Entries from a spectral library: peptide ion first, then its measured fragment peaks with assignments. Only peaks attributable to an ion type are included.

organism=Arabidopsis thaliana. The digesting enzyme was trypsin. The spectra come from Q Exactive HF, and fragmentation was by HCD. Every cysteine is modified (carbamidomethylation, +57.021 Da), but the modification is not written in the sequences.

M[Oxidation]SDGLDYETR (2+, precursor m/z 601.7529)
171.075	99	b2-64
175.119	121	y1
207.080	392	a2
217.065	49	b2-18
235.075	532	b2
276.166	516	y2
286.104	45	b3-64
286.137	37	int(DGL)
332.091	42	b3-18
350.100	152	b3
405.210	255	y3
407.124	128	b4
519.232	104	y9-18(2+)
568.271	676	y4
569.751	39	prec-64(2+)
665.283	41	y5-18
683.299	999	y5
796.391	240	y6
853.407	769	y7
968.432	619	y8
1037.458	52	y9-18
1055.461	323	y9
Match probability: 99%

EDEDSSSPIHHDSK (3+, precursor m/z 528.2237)
102.055	779	a1
110.072	238	immonium H
129.102	581	y1-18
217.081	278	a2
227.067	999	b2-18
234.144	843	y2
245.077	223	b2
417.214	619	y7(2+)
460.729	233	y8(2+)
486.227	155	y4
547.765	539	y10(2+)
605.276	294	y11(2+)
623.294	280	y5
833.421	224	y7
Match probability: 99%

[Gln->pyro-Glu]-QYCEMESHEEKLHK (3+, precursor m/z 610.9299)
102.056	106	immonium E
110.072	964	immonium H
129.103	807	y1-18
130.086	344	y1-17
133.043	744	immonium C(cam)
136.076	430	immonium Y
147.113	621	y1
247.107	999	a2
275.102	227	b2
284.170	127	y2
435.132	546	b3
460.751	93	y7(2+)
504.267	325	y8(2+)
559.786	214	y9-18(2+)
560.280	91	y9-17(2+)
564.175	112	b4
568.791	204	y9(2+)
625.795	123	y10-17(2+)
634.311	587	y10(2+)
689.823	517	y11-18(2+)
698.829	680	y11(2+)
778.843	330	y12(2+)
Match probability: 99%

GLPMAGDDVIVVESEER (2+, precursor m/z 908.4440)
143.118	83	a2
153.102	104	b2-18
175.118	68	y1
201.106	227	int(PM-28)
229.100	313	int(PM)
268.166	138	b3
300.137	227	int(PMA)
304.161	64	y2
357.159	104	int(PMAG)
399.208	27	b4
433.204	18	y3
442.247	116	a5
470.244	118	b5
472.185	228	int(PMAGD)
520.238	120	y4
527.266	18	b6
587.214	137	int(PMAGDD)
649.279	232	y5
748.346	268	y6
814.394	28	y15-18(2+)
823.391	999	y15(2+)
847.417	345	y7
856.395	18	b9
960.499	401	y8
1059.564	114	y9
1174.593	142	y10
1289.618	123	y11
1346.647	437	y12
1417.684	377	y13
1548.718	97	y14
1645.790	27	y15
Match probability: 99%

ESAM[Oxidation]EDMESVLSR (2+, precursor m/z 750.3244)
102.056	108	a1
159.077	102	int(SA)
175.119	501	y1
199.071	98	b2-18
219.080	306	int(AM[Oxidation])
247.075	251	int(DM)
262.152	676	y2
270.111	115	b3-18
277.085	280	int(M[Oxidation]E)
348.123	94	int(AM[Oxidation]E)
375.236	897	y3
392.113	116	int(M[Oxidation]ED)
417.143	758	b4-18
474.304	126	y4
546.184	95	b5-18
561.337	760	y5
606.763	91	y10(2+)
661.213	368	b6-18
690.382	689	y6
792.250	94	b7-18
821.421	527	y7
936.450	814	y8
1047.485	258	y9-18
1065.482	999	y9
1212.533	101	y10
Match probability: 99%